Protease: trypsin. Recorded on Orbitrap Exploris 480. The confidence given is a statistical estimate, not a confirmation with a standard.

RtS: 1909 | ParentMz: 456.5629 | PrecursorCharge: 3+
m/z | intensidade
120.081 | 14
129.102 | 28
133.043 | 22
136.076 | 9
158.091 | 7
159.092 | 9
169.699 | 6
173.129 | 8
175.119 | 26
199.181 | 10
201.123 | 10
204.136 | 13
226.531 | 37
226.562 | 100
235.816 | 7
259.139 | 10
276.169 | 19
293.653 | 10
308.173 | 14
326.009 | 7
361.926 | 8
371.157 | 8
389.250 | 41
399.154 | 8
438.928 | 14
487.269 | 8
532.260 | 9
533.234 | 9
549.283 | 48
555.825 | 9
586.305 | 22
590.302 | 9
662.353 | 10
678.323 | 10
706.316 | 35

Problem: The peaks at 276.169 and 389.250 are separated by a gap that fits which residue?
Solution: Observed 113.081, residue mass 113.084, matched to leucine or isoleucine (L/I).

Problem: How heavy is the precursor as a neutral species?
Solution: With 1.00728 as the proton mass, (m/z − 1.00728) × 3 = 1366.667 Da.

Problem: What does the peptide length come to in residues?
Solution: Residues: 12.

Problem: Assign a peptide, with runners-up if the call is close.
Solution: LGHPDGELC(+57.02)LTR
Estimated confidence: confident
Alternative assignments: nothing close

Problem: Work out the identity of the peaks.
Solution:
175.119 y1
276.169 y2
389.250 y3
549.283 y4
308.173 b3
706.316 b7
158.091 y1-NH3
259.139 y2-NH3
532.260 y4-NH3
678.323 a7
399.154 int(PDGE)
133.043 imm. C(cam)